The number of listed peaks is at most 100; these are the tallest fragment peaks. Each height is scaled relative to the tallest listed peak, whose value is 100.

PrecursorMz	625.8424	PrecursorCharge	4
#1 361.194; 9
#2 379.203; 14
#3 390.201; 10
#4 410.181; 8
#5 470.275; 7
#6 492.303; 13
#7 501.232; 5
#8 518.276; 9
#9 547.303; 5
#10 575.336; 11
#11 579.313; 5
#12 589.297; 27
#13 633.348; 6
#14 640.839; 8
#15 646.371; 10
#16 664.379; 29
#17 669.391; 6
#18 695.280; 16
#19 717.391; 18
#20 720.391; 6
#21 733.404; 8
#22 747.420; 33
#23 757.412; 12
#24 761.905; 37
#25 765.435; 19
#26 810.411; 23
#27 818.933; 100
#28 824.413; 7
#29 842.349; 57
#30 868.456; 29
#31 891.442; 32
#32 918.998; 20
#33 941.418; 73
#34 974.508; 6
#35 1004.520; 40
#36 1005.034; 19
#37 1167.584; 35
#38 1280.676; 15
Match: HQLITATVNGGKLYIC[+71.0371]KAQAGDK (90%)
Modifications: propionamide on C16 | Formula: C109H182N32O33S | Calculated monoisotopic mass: 2499.3268 Da | Backbone bonds with an ion: 14 of 22 | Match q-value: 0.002 | Order not fixed by the main ion series: H1-L3, T5-A6, G11-K12, A18-Q19, A20-K23
Assigned peaks: y(15)(2+) = 818.933; y(9) = 1004.520; y(14)(2+) = 761.905; y(10) = 1167.584; b(7)-H2O = 747.420; y(8) = 891.442; y(16)(2+) = 868.456; b(6) = 664.379; y(6) = 589.297; y(15)-NH3(2+) = 810.411; y(17)(2+) = 918.998; b(7) = 765.435; y(19)(2+) = 1005.034; y(7) = 717.391; y(11) = 1280.676; b(3) = 379.203; b(5)-H2O = 575.336; b(6)-H2O = 646.371; y(4) = 390.201; b(10)(2+) = 518.276; b(3)-H2O = 361.194; y(13)(2+) = 733.404; y(11)(2+) = 640.839; y(16)(3+) = 579.313; y(5)-NH3 = 501.232

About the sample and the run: Biological source: Arabidopsis thaliana. Sample conditions: strain: Col-0; time: 2.5 weeks growth; medium: soil, 16 hour photoperiod. The protease used was trypsin. These spectra were measured on Q Exactive.